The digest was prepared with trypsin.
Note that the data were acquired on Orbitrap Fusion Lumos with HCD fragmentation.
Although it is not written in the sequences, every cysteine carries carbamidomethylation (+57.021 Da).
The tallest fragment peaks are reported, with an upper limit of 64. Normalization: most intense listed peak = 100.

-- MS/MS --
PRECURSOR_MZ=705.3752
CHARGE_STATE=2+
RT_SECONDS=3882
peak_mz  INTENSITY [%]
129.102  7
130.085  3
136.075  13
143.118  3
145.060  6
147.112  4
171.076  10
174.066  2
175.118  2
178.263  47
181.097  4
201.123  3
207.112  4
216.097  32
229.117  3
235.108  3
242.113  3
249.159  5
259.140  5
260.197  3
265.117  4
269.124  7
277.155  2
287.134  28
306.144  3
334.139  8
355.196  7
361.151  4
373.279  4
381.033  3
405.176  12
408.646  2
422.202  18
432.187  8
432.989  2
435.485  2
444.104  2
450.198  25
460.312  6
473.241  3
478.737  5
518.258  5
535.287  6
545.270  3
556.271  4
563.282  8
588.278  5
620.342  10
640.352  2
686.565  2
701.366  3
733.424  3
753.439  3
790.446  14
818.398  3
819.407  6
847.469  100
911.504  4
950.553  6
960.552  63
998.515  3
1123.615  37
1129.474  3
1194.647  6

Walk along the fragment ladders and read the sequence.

The neutral mass is 1408.736 Da for the 2+ precursor at m/z 705.3752.

y ions read from the C-terminal end; the starting point is water plus a proton (19.018):
y1 147.112: +128.094 = K
y2 260.197: +113.085 = L/I
y3 373.279: +113.082 = L/I
y4 460.312: +87.033 = S
y5 620.342: +160.030 = C(+57.02)
y6 733.424: +113.082 = L/I
y7 790.446: +57.022 = G
y8 847.469: +57.023 = G
y9 960.552: +113.083 = L/I
y10 1123.615: +163.063 = Y
y11 1194.647: +71.032 = A
Subtracting the last y ion from MH+: 215.10 = possibly N + T, or Q + S

b fragments, read from the N-terminus, starting with one proton (1.007):
b2 145.060: +144.053 = possibly G + S
b3 216.097: +71.037 = A
b4 287.134: +71.037 = A
b5 450.198: +163.064 = Y
b6 563.282: +113.084 = L/I

Combined: <gap 144.053>AAYLGGLCSLLK. These steps give only the mass of each gap. Read L as L or I.

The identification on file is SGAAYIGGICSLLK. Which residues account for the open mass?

144.053 Da is SG, whose residues add up to 144.053.
Calculated mass 1408.738 Da; observed 1408.736 Da.

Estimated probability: 99%
Fragment annotation: y1-H2O = 129.102; y1-NH3 = 130.085; imm. Y = 136.075; b2 = 145.060; y1 = 147.112; SL internal = 201.123; AY-CO internal = 207.112; b3 = 216.097; AY internal = 235.108; YI-CO internal = 249.159; a4 = 259.140; y2 = 260.197; b4-H2O = 269.124; YI internal = 277.155; b4 = 287.134; AAY internal = 306.144; ICS internal = 361.151; y3 = 373.279; a5 = 422.202; b5-H2O = 432.187; b5 = 450.198; y4 = 460.312; a6 = 535.287; b6-H2O = 545.270; b6 = 563.282; y5 = 620.342; y6 = 733.424; y7 = 790.446; y8 = 847.469; y9 = 960.552; y10 = 1123.615; y11 = 1194.647